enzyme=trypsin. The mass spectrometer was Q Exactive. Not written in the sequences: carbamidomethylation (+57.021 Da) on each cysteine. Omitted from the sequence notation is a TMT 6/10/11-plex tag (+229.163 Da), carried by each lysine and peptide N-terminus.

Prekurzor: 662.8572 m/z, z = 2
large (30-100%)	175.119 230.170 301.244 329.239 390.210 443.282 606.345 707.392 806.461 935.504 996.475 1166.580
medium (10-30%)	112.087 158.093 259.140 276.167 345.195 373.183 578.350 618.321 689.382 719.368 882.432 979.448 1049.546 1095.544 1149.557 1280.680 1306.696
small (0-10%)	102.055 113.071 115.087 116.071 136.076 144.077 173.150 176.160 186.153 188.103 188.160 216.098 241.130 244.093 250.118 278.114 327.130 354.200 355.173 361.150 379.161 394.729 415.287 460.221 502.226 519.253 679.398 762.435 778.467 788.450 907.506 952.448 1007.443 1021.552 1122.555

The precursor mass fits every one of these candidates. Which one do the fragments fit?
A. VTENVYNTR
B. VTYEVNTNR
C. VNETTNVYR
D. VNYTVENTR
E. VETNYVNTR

VNYTVENTR, labeled D.

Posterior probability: 99%
Matched peaks:
imm. E 102.06
imm. R-NH3 112.09
imm. Y 136.08
y1-NH3 158.09
y1 175.12
int NT-CO 188.10
int NT 216.10
whole tag 230.17
int EN 244.09
int NY-CO 250.12
y2-NH3 259.14
y2 276.17
int NY 278.11
a1 301.24
b1 329.24
int NYT-H2O 361.15
y3-NH3 373.18
int NYT 379.16
y3 390.21
a2 415.29
b2 443.28
y4-NH3 502.23
y4 519.25
a3 578.35
b3 606.35
y5 618.32
a4 679.40
b4-H2O 689.38
b4 707.39
y6 719.37
a5 778.47
b5-H2O 788.45
b5 806.46
y7 882.43
a6 907.51
b6 935.50
y8-NH3 979.45
y8 996.48
a7 1021.55
b7 1049.55